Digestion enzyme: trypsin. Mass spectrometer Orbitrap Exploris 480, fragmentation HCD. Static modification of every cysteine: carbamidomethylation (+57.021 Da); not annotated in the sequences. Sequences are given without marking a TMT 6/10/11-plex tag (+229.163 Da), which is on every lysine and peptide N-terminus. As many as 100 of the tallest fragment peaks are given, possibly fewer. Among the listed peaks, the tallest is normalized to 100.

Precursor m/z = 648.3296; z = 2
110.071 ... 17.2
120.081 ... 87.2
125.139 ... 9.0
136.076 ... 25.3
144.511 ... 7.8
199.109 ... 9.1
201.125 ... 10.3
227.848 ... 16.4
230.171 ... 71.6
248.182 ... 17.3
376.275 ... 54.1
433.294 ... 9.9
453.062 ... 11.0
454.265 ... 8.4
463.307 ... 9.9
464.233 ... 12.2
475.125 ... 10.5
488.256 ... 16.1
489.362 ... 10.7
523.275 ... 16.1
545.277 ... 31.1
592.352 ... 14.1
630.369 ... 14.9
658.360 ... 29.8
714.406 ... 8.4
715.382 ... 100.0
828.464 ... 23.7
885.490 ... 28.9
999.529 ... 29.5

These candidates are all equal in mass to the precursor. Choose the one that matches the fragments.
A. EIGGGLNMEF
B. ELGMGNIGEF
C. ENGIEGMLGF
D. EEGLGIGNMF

Answer: D

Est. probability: 99%
Identified fragments:
- 120.081: immonium F
- 230.171: whole tag
- 488.256: b2
- 545.277: b3
- 630.369: a4
- 658.360: b4
- 715.382: b5
- 828.464: b6
- 885.490: b7
- 999.529: b8